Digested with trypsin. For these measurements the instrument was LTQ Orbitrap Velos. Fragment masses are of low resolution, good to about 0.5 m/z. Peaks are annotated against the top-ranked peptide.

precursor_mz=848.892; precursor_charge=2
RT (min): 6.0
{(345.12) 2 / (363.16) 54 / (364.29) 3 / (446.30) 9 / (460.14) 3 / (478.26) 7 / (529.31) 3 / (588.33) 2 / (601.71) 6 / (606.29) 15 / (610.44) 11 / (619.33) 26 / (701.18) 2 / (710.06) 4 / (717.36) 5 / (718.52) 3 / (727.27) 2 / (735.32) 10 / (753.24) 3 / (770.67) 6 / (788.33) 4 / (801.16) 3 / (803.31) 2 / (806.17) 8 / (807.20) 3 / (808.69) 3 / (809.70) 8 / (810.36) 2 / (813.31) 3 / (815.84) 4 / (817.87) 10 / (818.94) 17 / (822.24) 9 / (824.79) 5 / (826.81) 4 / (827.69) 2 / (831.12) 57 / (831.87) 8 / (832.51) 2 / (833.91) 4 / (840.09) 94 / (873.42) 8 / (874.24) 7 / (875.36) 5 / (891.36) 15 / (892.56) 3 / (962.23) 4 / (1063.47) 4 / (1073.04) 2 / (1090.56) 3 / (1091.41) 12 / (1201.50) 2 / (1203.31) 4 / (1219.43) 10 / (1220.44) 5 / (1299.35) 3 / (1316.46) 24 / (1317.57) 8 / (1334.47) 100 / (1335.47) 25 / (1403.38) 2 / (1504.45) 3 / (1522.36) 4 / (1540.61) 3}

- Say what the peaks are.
  y3-18	345.12
y3	363.16
y3 M+1	364.29
y4	478.26
b6-18	529.31
y5-18	588.33
y5	606.29
b12^2+ or y11-18^2+	610.44
y11^2+	619.33
y6-18	717.36
y6-18 M+1	718.52
y13^2+	727.27
y6	735.32
b9-18	788.33
b9	806.17
b9 M+1	807.20
precursor-18^2+	840.09
y7-18	873.42
y7	891.36
y7 M+1	892.56
b10	962.23
b11	1091.41
b12-18	1201.50
b12	1219.43
b13-18	1316.46
b13	1334.47
b13 M+1	1335.47
y14	1540.61

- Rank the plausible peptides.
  {"GVSSESSGDREKDSTR": "secure"}